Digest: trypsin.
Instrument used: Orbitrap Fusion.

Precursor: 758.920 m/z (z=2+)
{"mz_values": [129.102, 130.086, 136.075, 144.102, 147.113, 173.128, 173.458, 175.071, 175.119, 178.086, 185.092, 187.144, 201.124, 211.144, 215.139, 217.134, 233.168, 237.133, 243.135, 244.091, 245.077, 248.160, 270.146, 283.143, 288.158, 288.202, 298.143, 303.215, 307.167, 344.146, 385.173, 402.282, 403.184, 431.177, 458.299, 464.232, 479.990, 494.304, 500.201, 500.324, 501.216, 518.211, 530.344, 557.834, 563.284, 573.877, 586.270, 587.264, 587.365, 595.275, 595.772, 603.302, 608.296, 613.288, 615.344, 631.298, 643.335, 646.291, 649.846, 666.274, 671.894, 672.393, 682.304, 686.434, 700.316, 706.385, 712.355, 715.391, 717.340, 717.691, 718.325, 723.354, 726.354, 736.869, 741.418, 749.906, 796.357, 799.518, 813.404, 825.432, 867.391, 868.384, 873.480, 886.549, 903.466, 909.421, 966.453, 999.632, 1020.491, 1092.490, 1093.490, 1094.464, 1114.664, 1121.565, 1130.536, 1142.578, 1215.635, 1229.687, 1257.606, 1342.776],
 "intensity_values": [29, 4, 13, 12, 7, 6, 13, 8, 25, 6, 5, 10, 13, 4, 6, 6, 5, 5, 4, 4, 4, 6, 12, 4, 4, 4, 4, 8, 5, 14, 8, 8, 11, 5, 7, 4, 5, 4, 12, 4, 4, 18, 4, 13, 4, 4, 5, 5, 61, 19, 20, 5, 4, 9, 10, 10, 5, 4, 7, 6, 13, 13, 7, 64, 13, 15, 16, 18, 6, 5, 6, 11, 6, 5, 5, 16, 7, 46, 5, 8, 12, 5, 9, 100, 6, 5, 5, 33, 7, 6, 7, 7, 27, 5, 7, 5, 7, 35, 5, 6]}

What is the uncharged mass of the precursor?
Mass (neutral) 1515.825 Da, computed as (m/z − 1.00728) × 2.

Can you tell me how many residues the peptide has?
The peptide is 14 residues long.

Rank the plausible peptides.
SSLDDLSIVGQVKR
Confidence: confident, 99%

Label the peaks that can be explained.
y1 +R at 175.119 | y2 +K at 303.215 | y3 +V at 402.282 | y4 +Q at 530.344 | y5 +G at 587.365 | y6 +V at 686.434 | y7 +I at 799.518 | y8 +S at 886.549 | y9 +L at 999.632 | y9(2+) at 500.324 | y10 +D at 1114.664 | y10(2+) at 557.834 | y11 +D at 1229.687 | y11(2+) at 615.344 | y12 +L at 1342.776 | y12(2+) at 671.894 | b2 +SS at 175.071 | b3 +L at 288.158 | b4 +D at 403.184 | b5 +D at 518.211 | b6 +L at 631.298 | b7 +S at 718.325 | b3-H2O at 270.146 | b4-H2O at 385.173 | b5-H2O at 500.201 | b6-H2O at 613.288 | b7-H2O at 700.316 | b8-H2O at 813.404 | a6 at 603.302 | parent-H2O(2+) at 749.906 | int SL-CO at 173.128 | int SL at 201.124 | int LDD at 344.146 | int SLDD at 431.177 | y12(2+) M+1 at 672.393

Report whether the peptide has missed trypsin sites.
Yes, 1; the enzyme did not cut after K13.